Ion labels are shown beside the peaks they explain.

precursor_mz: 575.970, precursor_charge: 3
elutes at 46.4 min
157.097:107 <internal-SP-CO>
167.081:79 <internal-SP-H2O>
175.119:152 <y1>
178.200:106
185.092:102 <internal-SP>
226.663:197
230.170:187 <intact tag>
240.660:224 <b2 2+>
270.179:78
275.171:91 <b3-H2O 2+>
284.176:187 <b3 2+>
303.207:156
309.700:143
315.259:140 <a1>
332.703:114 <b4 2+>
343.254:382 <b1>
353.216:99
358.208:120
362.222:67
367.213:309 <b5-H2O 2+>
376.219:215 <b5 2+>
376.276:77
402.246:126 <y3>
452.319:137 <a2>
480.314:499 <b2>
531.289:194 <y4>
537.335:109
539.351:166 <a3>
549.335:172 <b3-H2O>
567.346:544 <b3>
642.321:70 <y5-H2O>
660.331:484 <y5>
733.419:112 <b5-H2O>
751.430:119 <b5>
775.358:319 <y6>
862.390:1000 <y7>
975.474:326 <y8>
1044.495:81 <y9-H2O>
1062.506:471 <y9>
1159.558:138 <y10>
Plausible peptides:
- [+229.1629]-LHSPSLSDEENLR (near certain, 99%)
Molecular formula: C70[13C]4H121N20[15N]O26
Share of listed intensity explained: 86%
Source protein: 6-pyruvoyl tetrahydrobiopterin synthase (Pts, Q9R1Z7)
Location: 25-37
Protein's organism: Mus musculus
Residues the ladder does not order: N11-L12

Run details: The material is from Mus musculus. Sample conditions: run type: fraction series; material: liver; genotype: Hlcs floxed; time: 24 h fasted; tmt mix: eGFP-injected control and iCre-injected Hlcs liver knockout; fraction: 18. Protease used: trypsin. Spectra were acquired by HCD fragmentation; the instrument was Orbitrap Fusion Lumos.